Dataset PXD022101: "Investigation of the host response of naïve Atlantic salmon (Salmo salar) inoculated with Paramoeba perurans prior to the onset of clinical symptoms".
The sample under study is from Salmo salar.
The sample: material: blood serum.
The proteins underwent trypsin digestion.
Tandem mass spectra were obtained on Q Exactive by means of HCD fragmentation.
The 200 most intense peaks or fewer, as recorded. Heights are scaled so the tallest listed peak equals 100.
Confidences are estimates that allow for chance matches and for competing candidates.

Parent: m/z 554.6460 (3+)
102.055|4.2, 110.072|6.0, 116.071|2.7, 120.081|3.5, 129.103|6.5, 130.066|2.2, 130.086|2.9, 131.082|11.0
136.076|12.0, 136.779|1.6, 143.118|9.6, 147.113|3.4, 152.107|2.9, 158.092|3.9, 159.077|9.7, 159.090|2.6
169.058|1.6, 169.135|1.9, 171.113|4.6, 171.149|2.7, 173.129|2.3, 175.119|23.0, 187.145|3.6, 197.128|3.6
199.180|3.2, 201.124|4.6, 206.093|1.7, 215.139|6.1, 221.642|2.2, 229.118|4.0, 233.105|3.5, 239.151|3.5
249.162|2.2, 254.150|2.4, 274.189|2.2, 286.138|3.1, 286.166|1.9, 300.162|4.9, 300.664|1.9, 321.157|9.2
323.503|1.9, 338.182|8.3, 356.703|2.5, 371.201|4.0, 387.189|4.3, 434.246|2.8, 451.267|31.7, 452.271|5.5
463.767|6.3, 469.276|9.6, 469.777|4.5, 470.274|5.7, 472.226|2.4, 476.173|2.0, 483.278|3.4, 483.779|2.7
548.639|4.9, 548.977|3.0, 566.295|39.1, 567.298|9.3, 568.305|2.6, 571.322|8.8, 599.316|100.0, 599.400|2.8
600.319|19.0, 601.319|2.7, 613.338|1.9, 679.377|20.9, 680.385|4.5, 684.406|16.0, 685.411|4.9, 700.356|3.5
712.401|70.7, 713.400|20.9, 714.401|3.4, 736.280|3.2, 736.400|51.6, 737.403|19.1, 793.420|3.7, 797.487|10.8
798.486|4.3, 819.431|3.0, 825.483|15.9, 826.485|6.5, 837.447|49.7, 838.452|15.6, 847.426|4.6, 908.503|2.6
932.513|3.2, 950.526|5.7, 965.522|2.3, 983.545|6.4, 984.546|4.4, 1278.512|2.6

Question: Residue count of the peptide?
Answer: 14 amino acid residues.

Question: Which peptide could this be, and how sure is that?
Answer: VRDVEILTGLDLYR
Confidence: very strong
Next best: none

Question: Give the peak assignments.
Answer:
102.055 → E immonium
131.082 → int TG-CO
136.076 → Y immonium
143.118 → int GL-CO
158.092 → y(1)-NH3
159.077 → int TG
171.113 → int GL
175.119 → y(1)
187.145 → int LT-CO
197.128 → int LT-H2O
201.124 → int VE-CO
215.139 → int LT
229.118 → int VE
239.151 → b(2)-NH3
286.138 → int GLD
300.162 → b(5)^2
300.664 → b(5)^2+i
321.157 → y(2)-NH3
338.182 → y(2)
356.703 → b(6)^2
371.201 → b(3)
387.189 → int TGLD
434.246 → y(3)-NH3
451.267 → y(3)
452.271 → y(3)+i
463.767 → b(8)^2
483.278 → b(9)-H2O^2
483.779 → b(9)-H2O^2+i
548.639 → precursor-H2O^3
548.977 → precursor-H2O^3+i
566.295 → y(4)
567.298 → y(4)+i
568.305 → y(4)+2i
571.322 → a(5)
599.316 → b(5)
600.319 → b(5)+i
601.319 → b(5)+2i
679.377 → y(5)
680.385 → y(5)+i
684.406 → a(6)
685.411 → a(6)+i
712.401 → b(6)
713.400 → b(6)+i
714.401 → b(6)+2i
736.400 → y(6)
737.403 → y(6)+i
797.487 → a(7)
798.486 → a(7)+i
819.431 → y(7)-H2O
825.483 → b(7)
826.485 → b(7)+i
837.447 → y(7)
838.452 → y(7)+i
932.513 → y(8)-H2O
950.526 → y(8)
983.545 → b(9)
984.546 → b(9)+i

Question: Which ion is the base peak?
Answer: At m/z 599.316 the ion is b(5), which denotes the first 5 residues (VRDVE), charge 1+.

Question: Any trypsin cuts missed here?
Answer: 1 left uncut: after R2.

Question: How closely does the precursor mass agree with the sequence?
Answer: Theoretical m/z 554.6455; mass error +0.8 ppm.